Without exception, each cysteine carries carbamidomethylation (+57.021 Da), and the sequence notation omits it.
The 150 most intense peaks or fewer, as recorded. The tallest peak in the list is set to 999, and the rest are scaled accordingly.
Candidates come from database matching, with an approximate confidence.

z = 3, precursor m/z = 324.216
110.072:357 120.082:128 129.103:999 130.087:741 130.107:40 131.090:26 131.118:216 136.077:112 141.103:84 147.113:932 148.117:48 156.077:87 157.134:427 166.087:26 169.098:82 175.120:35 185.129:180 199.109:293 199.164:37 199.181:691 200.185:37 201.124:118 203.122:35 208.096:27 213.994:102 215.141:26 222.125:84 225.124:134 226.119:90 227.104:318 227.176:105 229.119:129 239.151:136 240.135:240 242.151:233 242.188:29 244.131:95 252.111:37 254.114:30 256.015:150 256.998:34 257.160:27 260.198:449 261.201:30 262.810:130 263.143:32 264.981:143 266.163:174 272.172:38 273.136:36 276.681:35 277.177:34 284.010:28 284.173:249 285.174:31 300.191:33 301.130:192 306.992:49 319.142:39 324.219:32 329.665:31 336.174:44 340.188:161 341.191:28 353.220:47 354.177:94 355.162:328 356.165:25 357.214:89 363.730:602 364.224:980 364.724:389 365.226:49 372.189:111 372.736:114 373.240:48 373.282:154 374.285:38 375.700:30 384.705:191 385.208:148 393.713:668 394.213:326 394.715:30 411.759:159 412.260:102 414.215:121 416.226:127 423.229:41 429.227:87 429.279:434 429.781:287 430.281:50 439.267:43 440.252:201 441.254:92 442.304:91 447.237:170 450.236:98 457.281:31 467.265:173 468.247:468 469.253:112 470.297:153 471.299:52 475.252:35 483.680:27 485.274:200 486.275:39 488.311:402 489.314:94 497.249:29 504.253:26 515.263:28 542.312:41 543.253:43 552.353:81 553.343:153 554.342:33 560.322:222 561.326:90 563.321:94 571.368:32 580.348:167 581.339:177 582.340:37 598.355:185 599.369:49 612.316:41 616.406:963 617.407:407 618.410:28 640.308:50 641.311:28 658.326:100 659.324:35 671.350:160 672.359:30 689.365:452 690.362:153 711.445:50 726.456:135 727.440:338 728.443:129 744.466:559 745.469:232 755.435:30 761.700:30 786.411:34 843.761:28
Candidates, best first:
* IIQKDIIK (0.99)
Calculated monoisotopic mass: 969.6223 Da
Matched intensity: 52%
Cleavages seen: 7 of 7
From protein: La-related protein 7 (LARP7, Q4G0J3)
Order not fixed by the main ion series: none
Fragment annotation: y1-H2O at 129.10, y6-NH3++ at 364.22, y5 at 616.41, y1 at 147.11, y1-NH3 at 130.09, a2 at 199.18, y6-H2O++ at 363.73, y6 at 744.47, y2 at 260.20, y7++ at 429.28, y5 isotope at 617.41, y4 at 488.31, y6-NH3++ isotope at 364.72, y6-NH3 at 727.44, y7++ isotope at 429.78, int. IQ at 242.15, y6 isotope at 745.47, int. IQKD at 485.27, b5 at 598.36, b5-H2O at 580.35, y3 at 373.28, y4-H2O at 470.30, y6-H2O at 726.46, y6-NH3 isotope at 728.44, int. DI at 229.12, int. DI-CO at 201.12, y6++ at 372.74, int. QKD at 372.19, b2 at 227.18, int. KD at 244.13, y4 isotope at 489.31, int. KDI at 357.21, y4-H2O isotope at 471.30, b6 at 711.45, y7++ 2nd isotope at 430.28, y6-NH3++ 2nd isotope at 365.23, y1 isotope at 148.12, y6++ isotope at 373.24, y1-H2O isotope at 130.11, int. IQKD isotope at 486.28, y3 isotope at 374.29, a2 isotope at 200.19, y5-NH3++ at 300.19, precursor+++ at 324.22, y2 isotope at 261.20, y2-H2O at 242.19, y5 2nd isotope at 618.41, int. QK at 257.16, y1-NH3 isotope at 131.09

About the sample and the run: In terms of species, the sample is from Homo sapiens. The protein sample was treated with trypsin for digestion. Fragmentation type: HCD.